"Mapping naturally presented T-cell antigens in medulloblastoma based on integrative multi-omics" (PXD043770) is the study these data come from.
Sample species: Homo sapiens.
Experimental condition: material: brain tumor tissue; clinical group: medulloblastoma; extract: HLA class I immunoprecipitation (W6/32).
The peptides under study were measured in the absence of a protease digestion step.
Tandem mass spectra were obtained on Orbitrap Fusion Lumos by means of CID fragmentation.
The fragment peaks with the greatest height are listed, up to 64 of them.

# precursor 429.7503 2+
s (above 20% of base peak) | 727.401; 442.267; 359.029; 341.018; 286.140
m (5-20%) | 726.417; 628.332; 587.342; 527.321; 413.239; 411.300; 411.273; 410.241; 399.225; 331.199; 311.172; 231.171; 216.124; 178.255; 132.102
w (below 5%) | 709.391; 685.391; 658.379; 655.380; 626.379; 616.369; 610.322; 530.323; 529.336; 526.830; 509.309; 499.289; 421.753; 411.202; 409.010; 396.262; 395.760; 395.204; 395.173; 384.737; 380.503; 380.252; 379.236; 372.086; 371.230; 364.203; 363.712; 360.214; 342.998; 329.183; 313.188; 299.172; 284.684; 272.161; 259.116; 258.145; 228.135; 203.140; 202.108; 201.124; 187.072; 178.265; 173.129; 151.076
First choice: SLAGIGEVL
Match probability: 0.90
Runners-up: LSAGVAEVI, 0.05
More than one sequence is compatible with the scan.
Formula: C38H67N9O13; Calculated mass: 857.4858 Da; Mass error: +0.2 ppm; Bond coverage: 7 of 8; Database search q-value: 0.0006; Protein: Barrier-to-autointegration factor (BANF1, O75531); Organism: Homo sapiens; Measured neutral mass: 857.486 Da
Fragment annotation, assuming the first:
132.102 y1
173.129 a2
201.124 b2
228.135 internal GIG
231.171 y2
272.161 b3
286.140 internal GEV
299.172 internal AGIG
311.172 b4-H2O
329.183 b4
360.214 y3
399.225 y4-H2O
442.267 b5
499.289 b6
530.323 y5
587.342 y6
610.322 b7-H2O
628.332 b7
658.379 y7
709.391 b8-H2O
727.401 b8